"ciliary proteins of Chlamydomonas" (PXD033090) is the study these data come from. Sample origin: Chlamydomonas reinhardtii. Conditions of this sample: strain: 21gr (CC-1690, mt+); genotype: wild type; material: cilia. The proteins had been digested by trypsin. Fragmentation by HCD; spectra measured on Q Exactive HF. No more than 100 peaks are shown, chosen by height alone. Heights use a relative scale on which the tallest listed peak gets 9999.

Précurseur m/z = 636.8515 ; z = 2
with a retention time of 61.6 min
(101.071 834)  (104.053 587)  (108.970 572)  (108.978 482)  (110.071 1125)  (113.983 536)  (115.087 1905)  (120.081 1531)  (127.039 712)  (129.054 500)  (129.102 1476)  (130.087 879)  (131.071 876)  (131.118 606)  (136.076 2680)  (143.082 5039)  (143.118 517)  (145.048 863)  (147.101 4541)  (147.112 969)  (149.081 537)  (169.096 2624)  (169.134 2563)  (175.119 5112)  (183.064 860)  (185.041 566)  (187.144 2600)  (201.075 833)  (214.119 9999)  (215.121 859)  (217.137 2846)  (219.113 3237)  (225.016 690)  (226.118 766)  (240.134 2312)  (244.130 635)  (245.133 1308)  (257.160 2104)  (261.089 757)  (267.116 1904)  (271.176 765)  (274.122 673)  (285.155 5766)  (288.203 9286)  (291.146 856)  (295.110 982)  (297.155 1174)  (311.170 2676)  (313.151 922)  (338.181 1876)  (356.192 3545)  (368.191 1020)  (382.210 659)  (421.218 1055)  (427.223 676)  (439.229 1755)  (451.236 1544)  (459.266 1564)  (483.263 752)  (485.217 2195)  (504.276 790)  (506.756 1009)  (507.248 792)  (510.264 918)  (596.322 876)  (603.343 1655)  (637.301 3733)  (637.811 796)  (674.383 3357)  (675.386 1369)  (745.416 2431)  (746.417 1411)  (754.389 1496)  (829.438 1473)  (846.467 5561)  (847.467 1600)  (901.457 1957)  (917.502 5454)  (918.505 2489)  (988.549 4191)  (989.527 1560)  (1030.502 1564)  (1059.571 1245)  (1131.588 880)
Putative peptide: AAAAAATAAVTDLR
Reliability: high, 99%
Calculated monoisotopic mass: 1271.6834 Da; Error: +4.0 ppm; Bonds covered: 11 of 13; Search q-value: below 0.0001; Organism: Chlamydomonas reinhardtii; Precursor neutral mass: 1271.688 Da; Residues whose order the peaks leave open: T11-D12
Ions assigned: 175.119: y1; 288.203: y2; 504.276: y4; 603.343: y5; 674.383: y6; 745.416: y7; 846.467: y8; 917.502: y9; 988.549: y10; 1059.571: y11; 143.082: b2; 214.119: b3; 285.155: b4; 356.192: b5; 271.176: y2-17; 829.438: y8-17; 338.181: b5-18; 510.264: b7-18; 115.087: a2; 257.160: a4; 226.118: internal AAT-18; 244.130: internal AAT; 215.121: b3 isotope; 675.386: y6 isotope; 746.417: y7 isotope; 847.467: y8 isotope; 918.505: y9 isotope